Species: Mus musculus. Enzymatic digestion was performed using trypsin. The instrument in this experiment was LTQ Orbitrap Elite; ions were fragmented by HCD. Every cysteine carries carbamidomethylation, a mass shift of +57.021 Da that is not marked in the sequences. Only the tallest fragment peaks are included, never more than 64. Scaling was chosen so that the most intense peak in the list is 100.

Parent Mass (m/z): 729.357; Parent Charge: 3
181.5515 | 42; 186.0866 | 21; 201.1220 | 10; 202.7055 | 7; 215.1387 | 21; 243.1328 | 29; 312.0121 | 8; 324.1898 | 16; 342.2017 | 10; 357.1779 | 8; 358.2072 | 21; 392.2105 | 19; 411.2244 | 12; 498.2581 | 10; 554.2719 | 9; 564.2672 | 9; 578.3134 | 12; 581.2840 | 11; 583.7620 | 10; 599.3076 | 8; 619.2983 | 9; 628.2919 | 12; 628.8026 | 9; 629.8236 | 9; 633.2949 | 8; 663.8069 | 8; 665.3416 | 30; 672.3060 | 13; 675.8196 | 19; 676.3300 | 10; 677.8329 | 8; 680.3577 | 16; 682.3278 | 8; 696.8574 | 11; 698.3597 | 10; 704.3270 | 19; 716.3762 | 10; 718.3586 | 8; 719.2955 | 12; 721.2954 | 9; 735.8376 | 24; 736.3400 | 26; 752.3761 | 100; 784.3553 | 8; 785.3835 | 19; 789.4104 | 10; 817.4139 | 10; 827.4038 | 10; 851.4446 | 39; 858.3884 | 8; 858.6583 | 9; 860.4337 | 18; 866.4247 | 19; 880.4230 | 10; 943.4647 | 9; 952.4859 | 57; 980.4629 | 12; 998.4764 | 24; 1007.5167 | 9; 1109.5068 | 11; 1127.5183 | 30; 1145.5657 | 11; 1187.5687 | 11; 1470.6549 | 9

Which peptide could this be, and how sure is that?
ELVSSTVSGAQEM(+15.99)VSSSVSSAK (0.99)

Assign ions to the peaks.
m/z 392.2105: y4
m/z 578.3134: y6
m/z 665.3416: y7
m/z 752.3761: y8
m/z 851.4446: y9
m/z 998.4764: y10
m/z 1127.5183: y11
m/z 564.2672: y11^2
m/z 628.2919: y12^2
m/z 663.8069: y13^2
m/z 1470.6549: y15
m/z 735.8376: y15^2
m/z 785.3835: y16^2
m/z 243.1328: b2
m/z 342.2017: b3
m/z 716.3762: b7
m/z 860.4337: b9
m/z 201.1220: y2-17
m/z 980.4629: y10-18
m/z 1109.5068: y11-18
m/z 324.1898: b3-18
m/z 411.2244: b4-18
m/z 498.2581: b5-18
m/z 599.3076: b6-18
m/z 698.3597: b7-18
m/z 215.1387: a2
m/z 736.3400: y15^2 iso1

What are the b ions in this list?
b2, b3, b7 and b9.

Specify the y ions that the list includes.
y4, y6, y7, y8, y9, y10, y11, y12, y13, y15 and y16.

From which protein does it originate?
Perilipin-3 (Plin3, Q9DBG5), residues 123 to 144.